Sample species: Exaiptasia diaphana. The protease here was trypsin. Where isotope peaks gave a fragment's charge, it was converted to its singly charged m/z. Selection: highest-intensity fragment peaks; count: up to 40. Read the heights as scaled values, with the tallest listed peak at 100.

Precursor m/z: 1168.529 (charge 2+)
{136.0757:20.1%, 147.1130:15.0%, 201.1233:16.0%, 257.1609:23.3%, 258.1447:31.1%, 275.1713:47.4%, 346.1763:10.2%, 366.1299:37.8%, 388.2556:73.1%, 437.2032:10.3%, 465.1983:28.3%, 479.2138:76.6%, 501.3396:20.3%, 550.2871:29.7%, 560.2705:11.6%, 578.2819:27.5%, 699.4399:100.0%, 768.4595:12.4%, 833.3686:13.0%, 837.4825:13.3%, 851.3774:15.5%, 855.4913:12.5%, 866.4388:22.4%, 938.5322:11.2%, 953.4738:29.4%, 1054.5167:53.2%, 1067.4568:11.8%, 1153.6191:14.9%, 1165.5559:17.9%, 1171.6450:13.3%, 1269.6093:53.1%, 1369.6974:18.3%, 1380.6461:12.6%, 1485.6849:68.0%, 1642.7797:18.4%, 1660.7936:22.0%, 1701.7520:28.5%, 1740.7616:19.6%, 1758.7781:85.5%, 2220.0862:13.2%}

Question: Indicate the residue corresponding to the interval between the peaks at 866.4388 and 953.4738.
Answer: The distance between the peaks is 87.0350, which fits the residue mass of serine (S), 87.0320.

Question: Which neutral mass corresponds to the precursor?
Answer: Neutral mass: 2335.043 Da; formula: (m/z − 1.00728) × 2.

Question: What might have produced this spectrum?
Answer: LSYDVGSESESQTSS[Phospho]PTLIQK
Est. probability: 99%
Could also be: none in contention

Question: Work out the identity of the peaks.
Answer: 136.0757 imm Y; 147.1130 y1; 201.1233 b2; 257.1609 y2-H2O; 258.1447 y2-NH3; 275.1713 y2; 346.1763 b3-H2O; 366.1299 int. SYD; 388.2556 y3; 465.1983 int. SYDV; 479.2138 b4; 501.3396 y4; 550.2871 a5; 560.2705 b5-H2O; 578.2819 b5; 699.4399 y6; 768.4595 y7-H3PO4; 833.3686 b8-H2O; 851.3774 b8; 855.4913 y8-H3PO4; 866.4388 y7; 953.4738 y8; 1054.5167 y9; 1067.4568 b10; 1165.5559 y10-NH3; 1269.6093 y11; 1380.6461 y12-H2O; 1485.6849 y13; 1660.7936 y16-H3PO4; 1701.7520 y15; 1740.7616 y16-H2O; 1758.7781 y16

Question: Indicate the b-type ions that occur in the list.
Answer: b2, b4, b5, b8 and b10.